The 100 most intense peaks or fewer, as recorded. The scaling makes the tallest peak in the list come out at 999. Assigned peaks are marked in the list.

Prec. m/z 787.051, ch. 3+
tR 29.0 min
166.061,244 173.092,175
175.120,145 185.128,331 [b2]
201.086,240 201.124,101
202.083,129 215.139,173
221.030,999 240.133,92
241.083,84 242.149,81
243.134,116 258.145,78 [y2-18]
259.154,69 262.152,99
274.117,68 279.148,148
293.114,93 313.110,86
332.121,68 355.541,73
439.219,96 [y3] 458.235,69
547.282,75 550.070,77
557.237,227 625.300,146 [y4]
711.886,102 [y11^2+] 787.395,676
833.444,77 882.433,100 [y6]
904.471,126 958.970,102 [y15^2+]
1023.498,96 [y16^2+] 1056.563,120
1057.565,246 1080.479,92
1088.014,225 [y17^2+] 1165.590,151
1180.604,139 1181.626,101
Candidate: ALEESN[Deamidated]YELEGKIKEWYEK (0.75)
Observed mass: 2358.131 Da

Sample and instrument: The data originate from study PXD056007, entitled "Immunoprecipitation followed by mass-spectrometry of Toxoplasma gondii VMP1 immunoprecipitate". The sample is from Toxoplasma gondii RH. Recorded for this sample: strain: RH TIR1; material: tachyzoites grown in human foreskin fibroblasts; genotype: VMP1 auxin-inducible degron, HA-tagged; treatment: no auxin (IAA); time: 48 h post-infection; extract: anti-HA immunoprecipitate. Proteolytic enzyme: trypsin. Instrument: Q Exactive HF (fragmentation by HCD).